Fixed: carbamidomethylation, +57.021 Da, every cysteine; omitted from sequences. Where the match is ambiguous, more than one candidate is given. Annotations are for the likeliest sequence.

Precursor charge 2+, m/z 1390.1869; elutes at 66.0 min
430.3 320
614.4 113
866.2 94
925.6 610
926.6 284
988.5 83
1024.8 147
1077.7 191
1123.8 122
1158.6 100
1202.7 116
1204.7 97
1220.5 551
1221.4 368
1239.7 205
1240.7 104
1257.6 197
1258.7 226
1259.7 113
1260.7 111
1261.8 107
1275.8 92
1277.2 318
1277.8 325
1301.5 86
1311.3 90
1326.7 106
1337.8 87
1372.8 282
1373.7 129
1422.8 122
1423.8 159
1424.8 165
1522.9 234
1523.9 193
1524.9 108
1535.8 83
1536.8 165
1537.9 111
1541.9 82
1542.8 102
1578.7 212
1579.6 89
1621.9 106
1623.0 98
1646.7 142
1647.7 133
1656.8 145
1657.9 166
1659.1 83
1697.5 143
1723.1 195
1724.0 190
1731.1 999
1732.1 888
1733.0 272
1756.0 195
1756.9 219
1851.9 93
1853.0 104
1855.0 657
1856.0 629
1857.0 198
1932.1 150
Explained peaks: y4 at 430.3, y6 at 614.4, y9 at 925.6, y10 at 1024.8, y11 at 1123.8, y13 at 1337.8, y15 at 1522.9, y16 at 1621.9, y17 at 1723.1, b11 at 1158.6, b12 at 1257.6, b15 at 1541.9, b16 at 1656.8, b17 at 1756.0, b18 at 1855.0, b12-H2O at 1239.7, b14-H2O at 1424.8, y9 iso1 at 926.6, b12-H2O iso1 at 1240.7, y15 iso1 at 1523.9, y16 iso1 at 1623.0, b16 iso1 at 1657.9, y17 iso1 at 1724.0, b17 iso1 at 1756.9, b18 iso1 at 1856.0
Best hit: VASDVDFDAHTVGQVDVVPVDAIPADK
Match confidence: 90%
Elemental formula: C122H191N31O43; Error: -4.3 ppm; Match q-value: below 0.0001; Protein match: Phosphoglycerate kinase (pgk, A0A9X5LUR8); Species: Cutibacterium granulosum; Precursor neutral mass: 2778.359 Da

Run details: Species sampled: Cutibacterium granulosum DSM 20700. The protease here was trypsin. How were the spectra acquired? On Orbitrap Fusion Lumos, using CID. Fragment m/z values are accurate only to about 0.5.